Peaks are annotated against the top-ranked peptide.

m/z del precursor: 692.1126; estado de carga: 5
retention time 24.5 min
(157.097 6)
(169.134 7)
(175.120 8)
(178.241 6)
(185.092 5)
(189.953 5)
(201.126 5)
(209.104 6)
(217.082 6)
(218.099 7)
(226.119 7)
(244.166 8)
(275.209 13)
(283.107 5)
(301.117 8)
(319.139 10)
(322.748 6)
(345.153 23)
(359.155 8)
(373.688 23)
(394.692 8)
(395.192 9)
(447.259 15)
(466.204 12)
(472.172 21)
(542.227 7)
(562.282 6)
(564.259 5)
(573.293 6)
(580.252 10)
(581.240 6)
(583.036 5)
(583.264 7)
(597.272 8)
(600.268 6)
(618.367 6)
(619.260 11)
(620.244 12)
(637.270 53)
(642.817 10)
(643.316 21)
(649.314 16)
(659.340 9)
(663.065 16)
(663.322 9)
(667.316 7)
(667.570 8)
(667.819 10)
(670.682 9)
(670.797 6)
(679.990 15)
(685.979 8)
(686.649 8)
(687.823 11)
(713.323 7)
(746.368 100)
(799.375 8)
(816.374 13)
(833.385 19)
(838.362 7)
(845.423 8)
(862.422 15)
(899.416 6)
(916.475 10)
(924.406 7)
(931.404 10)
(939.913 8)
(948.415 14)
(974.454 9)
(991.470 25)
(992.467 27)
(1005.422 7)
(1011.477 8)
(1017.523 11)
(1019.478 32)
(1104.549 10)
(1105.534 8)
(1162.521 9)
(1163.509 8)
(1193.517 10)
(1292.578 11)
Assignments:
- 157.097: internal-PS-CO
- 185.092: internal-PS
- 209.104: b2
- 217.082: internal-DT
- 275.209: y2
- 301.117: internal-DGQ
- 319.139: b6(2+)
- 359.155: b7-NH3(2+)
- 373.688: y7(2+)
- 447.259: y4
- 466.204: b4
- 562.282: y5
- 580.252: b5
- 619.260: b6-H2O
- 620.244: b6-NH3
- 637.270: b6
- 649.314: y6
- 679.990: y21(3+)
- 746.368: y7
- 799.375: y16(2+)
- 816.374: b8-NH3
- 833.385: b8
- 916.475: y9
- 931.404: b9-NH3
- 948.415: b9
- 1017.523: y10
- 1019.478: y21(2+)
- 1162.521: y24(2+)
Match: HAEQNGPVDGQGDNPGSQAAEHGADTAVPSDGDKK
Match confidence: 99%
Modifications: none
Precursor error: +1.6 ppm
Bonds covered: 16 of 34
Protein's organism: Mus musculus
Neutral mass: 3455.527 Da
Residues whose order the peaks leave open: H1-A2, E3-Q4, P7-V8, G10-Q11, G12-N14, P15-A19, A20-D25, A27-V28, G32-D33

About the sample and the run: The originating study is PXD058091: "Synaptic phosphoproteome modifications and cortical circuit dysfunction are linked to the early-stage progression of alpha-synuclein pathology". The biological source of the sample is Mus musculus. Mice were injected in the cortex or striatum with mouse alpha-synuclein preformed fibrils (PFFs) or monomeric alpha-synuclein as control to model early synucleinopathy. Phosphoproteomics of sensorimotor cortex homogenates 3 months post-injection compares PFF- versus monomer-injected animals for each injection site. Sample details: strain: C57; material: sensorimotor cortex homogenate; treatment: alpha-synuclein preformed fibrils; time: 3 months post-injection; extract: phosphopeptide enrichment (PolyMAC). The protease here was trypsin. Acquisition: HCD on Orbitrap Fusion Lumos.